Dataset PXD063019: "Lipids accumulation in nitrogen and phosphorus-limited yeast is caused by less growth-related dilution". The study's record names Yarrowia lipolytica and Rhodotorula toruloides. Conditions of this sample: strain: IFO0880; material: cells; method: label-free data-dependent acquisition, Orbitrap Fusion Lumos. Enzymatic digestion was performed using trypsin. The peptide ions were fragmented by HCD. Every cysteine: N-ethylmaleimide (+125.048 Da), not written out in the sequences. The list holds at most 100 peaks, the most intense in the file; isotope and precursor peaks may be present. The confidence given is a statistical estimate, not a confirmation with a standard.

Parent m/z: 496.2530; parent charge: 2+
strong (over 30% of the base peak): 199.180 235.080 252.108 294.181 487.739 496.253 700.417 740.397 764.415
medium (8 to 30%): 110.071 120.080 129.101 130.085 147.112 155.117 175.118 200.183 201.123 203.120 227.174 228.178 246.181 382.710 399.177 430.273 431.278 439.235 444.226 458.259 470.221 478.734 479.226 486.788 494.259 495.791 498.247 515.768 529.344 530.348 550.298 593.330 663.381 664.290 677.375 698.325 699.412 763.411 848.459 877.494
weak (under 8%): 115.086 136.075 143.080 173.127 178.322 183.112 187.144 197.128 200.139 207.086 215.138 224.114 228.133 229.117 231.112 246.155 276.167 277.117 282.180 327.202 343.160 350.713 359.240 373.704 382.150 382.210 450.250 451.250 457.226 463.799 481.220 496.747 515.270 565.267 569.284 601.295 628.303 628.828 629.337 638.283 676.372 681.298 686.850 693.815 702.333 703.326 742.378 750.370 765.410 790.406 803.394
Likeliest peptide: NHFVAEFK
Estimated probability: 99%
PTMs: none
Molecular formula: C47H66N12O12
Precursor mass error: -0.9 ppm
Explained intensity: 41%
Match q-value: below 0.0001
What each peak is:
110.071 → imm(H)
120.080 → imm(F)
129.101 → y1-18
130.085 → y1-17
147.112 → y1
224.114 → a2
235.080 → b2-17
252.108 → b2
294.181 → y2
382.150 → b3-17
399.177 → b3
439.235 → y7(2+)
481.220 → b4-17
487.739 → precursor-17(2+)
494.259 → y4
496.253 → precursor(2+)
498.247 → b4
569.284 → b5
593.330 → y5
681.298 → b6-17
698.325 → b6
740.397 → y6